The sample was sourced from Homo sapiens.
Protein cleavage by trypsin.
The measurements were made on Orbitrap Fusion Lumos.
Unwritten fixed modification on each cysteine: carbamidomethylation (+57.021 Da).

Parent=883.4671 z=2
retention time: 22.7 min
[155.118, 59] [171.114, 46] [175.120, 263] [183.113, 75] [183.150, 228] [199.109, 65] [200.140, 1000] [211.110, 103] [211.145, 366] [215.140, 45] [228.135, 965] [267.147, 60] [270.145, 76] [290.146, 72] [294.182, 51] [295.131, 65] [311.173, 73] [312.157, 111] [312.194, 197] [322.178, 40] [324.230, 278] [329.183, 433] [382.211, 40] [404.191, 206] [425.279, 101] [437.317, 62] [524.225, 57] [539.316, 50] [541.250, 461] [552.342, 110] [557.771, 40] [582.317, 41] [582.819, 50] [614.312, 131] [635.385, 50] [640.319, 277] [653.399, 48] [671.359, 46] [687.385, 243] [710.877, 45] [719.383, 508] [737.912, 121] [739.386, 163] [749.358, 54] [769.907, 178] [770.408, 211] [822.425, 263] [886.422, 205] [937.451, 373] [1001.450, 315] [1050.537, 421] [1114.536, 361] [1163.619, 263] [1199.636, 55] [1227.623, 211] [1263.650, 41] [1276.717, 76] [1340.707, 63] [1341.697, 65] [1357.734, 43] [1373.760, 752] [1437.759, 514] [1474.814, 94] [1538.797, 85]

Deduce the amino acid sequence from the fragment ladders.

From precursor m/z 883.4671 and charge 2+, the neutral mass comes to 1764.920 Da.

The y ions, taken from the C-terminus, build up from water plus a proton (19.018):
y1 175.120: +156.102 = R
y2 290.146: +115.026 = D
y3 404.191: +114.045 = N
y4 541.250: +137.059 = H
y5 640.319: +99.069 = V
y6 739.386: +99.067 = V
y7 886.422: +147.036 = M(+15.99)
y8 1001.450: +115.028 = D
y9 1114.536: +113.086 = L/I
y10 1227.623: +113.087 = L/I
y11 1340.707: +113.084 = L/I
y12 1437.759: +97.052 = P
y13 1538.797: +101.038 = T
Spacing between the final y ion and MH+: 227.13 = perhaps A + R, or L/I + N, or Q + V (order unknown)

Stepping through the b ions from the N-terminus, beginning from a proton (1.007):
b2 228.135: +227.128 = perhaps A + R, or L/I + N, or Q + V (order unknown)
b3 329.183: +101.048 = T
b5 539.316: +210.133 = perhaps L/I + P (order unknown)

What the steps support is (227.128 Da)TPLLLDM(ox)VVHNDR; they leave the rest open. Read L as L or I.

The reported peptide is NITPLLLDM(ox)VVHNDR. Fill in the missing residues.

- NI: calculated 227.127, observed 227.128
Its calculated mass is 1764.919 Da, and the precursor gives 1764.920.

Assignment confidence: 99%
Annotated peaks: 171.114 -> TP-CO internal | 175.120 -> y1 | 183.150 -> PL-CO internal | 199.109 -> TP internal | 200.140 -> a2 | 211.110 -> b2-NH3 | 211.145 -> PL internal | 215.140 -> IT internal | 228.135 -> b2 | 290.146 -> y2 | 294.182 -> ITP-H2O internal | 311.173 -> b3-H2O | 312.157 -> b3-NH3 | 312.194 -> ITP internal | 324.230 -> PLL internal | 329.183 -> b3 | 404.191 -> y3 | 425.279 -> ITPL internal | 437.317 -> PLLL internal | 524.225 -> y4-NH3 | 539.316 -> b5 | 541.250 -> y4 | 552.342 -> PLLLD internal | 557.771 -> y9++ | 582.317 -> y10-CH4SO++ | 582.819 -> y10-CH4SO++ iso1 | 614.312 -> y10++ | 635.385 -> b6-NH3 | 640.319 -> y5 | 687.385 -> y12-CH4SO++ | 719.383 -> y12++ | 737.912 -> y13-CH4SO++ | 739.386 -> y6 | 769.907 -> y13++ | 770.408 -> y13++ iso1 | 822.425 -> y7-CH4SO | 886.422 -> y7 | 937.451 -> y8-CH4SO | 1001.450 -> y8 | 1050.537 -> y9-CH4SO | 1114.536 -> y9 | 1163.619 -> y10-CH4SO | 1227.623 -> y10 | 1340.707 -> y11 | 1373.760 -> y12-CH4SO | 1437.759 -> y12 | 1474.814 -> y13-CH4SO | 1538.797 -> y13